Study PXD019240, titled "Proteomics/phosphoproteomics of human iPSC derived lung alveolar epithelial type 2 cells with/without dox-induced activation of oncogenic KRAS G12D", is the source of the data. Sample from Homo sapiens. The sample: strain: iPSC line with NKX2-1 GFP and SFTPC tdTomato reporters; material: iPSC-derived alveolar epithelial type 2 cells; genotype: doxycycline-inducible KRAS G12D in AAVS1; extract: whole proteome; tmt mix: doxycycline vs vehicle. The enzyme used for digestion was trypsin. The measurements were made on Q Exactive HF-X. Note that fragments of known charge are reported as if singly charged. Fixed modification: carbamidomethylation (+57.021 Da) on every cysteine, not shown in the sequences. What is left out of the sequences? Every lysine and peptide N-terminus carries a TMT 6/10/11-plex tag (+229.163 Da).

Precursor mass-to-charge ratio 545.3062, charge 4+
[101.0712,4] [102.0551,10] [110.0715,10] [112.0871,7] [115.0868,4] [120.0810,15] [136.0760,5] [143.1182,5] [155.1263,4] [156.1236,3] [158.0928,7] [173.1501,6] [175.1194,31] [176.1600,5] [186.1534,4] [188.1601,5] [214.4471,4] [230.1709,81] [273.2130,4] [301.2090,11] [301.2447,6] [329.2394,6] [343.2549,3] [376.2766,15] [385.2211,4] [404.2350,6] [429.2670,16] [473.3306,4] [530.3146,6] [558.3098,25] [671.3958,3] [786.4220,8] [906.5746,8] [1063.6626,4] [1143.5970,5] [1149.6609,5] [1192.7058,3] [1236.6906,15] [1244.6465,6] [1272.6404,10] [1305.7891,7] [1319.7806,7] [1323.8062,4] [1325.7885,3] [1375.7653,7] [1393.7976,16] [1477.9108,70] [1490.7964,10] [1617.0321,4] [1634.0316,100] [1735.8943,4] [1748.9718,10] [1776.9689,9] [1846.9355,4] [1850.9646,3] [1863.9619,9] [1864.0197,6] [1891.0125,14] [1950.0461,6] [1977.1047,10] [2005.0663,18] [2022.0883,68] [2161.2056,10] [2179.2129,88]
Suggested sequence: AQEIDRSNEFKNLR
Chance of being right: 99%
Mods: only the fixed ones
Calculated mass: 2177.1959 Da
Explained intensity: 38%
Bond coverage: 12 of 13
Species: Homo sapiens
Ions assigned:
y1 +R	175.1194
y5	906.5746
y7 +NE	1149.6609
y8 +S	1236.6906
b1 +A	301.2090
b2 +Q	429.2670
b3 +E	558.3098
b4 +I	671.3958
b5 +D	786.4220
b8 +RSN	1143.5970
b9 +E	1272.6404
b11 +FK	1776.9689
b12 +N	1891.0125
y1-NH3	158.0928
y3-NH3	385.2211
y9-NH3	1375.7653
y10-NH3	1490.7964
a1	273.2130
a3	530.3146
a9	1244.6465
a11	1748.9718
Imm-Q	101.0712
Imm-E	102.0551
Imm-R-NH3	112.0871
Imm-F	120.0810
cleaved tag	230.1709